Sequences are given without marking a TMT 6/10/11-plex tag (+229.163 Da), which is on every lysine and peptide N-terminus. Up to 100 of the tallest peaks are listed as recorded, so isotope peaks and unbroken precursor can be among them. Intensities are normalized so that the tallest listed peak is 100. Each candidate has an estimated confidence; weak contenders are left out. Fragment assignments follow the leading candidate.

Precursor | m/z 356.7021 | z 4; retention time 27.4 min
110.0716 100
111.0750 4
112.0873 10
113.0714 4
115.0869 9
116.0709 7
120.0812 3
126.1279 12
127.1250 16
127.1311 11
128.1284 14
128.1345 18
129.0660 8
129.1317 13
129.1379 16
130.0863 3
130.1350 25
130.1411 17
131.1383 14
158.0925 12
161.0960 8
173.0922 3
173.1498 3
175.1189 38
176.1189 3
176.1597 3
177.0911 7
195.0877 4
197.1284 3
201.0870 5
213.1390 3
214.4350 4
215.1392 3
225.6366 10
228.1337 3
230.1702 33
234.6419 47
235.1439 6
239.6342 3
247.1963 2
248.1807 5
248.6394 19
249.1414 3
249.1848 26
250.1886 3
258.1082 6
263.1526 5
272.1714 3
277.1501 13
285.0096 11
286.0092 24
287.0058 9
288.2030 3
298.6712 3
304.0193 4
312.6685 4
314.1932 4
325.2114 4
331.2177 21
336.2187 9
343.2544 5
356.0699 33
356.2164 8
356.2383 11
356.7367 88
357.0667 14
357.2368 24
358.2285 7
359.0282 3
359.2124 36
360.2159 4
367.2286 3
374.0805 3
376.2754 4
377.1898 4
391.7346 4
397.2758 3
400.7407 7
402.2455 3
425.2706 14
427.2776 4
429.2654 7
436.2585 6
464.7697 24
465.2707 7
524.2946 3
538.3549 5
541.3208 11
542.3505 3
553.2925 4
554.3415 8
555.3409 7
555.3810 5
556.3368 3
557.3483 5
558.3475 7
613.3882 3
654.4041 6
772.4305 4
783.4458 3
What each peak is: y1 175.1189; y2 331.2177; y4 558.3475; y5++ 336.2187; y6++ 400.7407; y7++ 436.2585; y8++ 464.7697; b1 359.2124; b2++ 248.6394; b3 553.2925; b3++ 277.1501; b4++ 312.6685; b5++ 377.1898; y1-NH3 158.0925; y2-NH3 314.1932; y3-NH3 427.2776; y4-NH3 541.3208; y5-NH3 654.4041; y6-NH3 783.4458; y6-H2O++ 391.7346; y9-H2O++ 524.2946; b2-H2O++ 239.6342; GA internal 129.0660; AE-CO internal 173.0922; HG internal 195.0877; AE internal 201.0870; LN internal 228.1337; GAE internal 258.1082; Imm-H 110.0716; Imm-R-NH3 112.0873; tag ion 230.1702; tag reporter 126.1279; tag reporter 127.1250; tag reporter 127.1311; tag reporter 128.1284; tag reporter 128.1345; tag reporter 129.1317; tag reporter 129.1379; tag reporter 130.1350; tag reporter 130.1411; tag reporter 131.1383; Imm-H isotope 111.0750; y1 isotope 176.1189; b2++ isotope 249.1414; b1 isotope 360.2159; y8++ isotope 465.2707
Rank 1: EHGAELNLRR
Probability correct: 0.99
Modified residues: only the fixed ones; Precursor error: -7.1 ppm; Share of listed intensity explained: 54%; Bond coverage: 8 of 9; From protein: Glucose-6-phosphate isomerase (GPI, A0A9L0SXU9); Organism: Equus caballus; Residues the ladder does not order: N7-L8

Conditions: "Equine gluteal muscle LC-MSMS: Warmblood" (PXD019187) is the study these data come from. Organism: Equus caballus. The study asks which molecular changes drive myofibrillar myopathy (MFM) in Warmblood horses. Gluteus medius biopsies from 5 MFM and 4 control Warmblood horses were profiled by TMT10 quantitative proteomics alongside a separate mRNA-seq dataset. Sample details: strain: Warmblood; material: gluteus medius muscle; mixed groups: myofibrillar myopathy and control horses in one TMT10 set; extract: RIPA buffer protein extract, tryptic peptides. Protease: trypsin. Run on Q Exactive HF.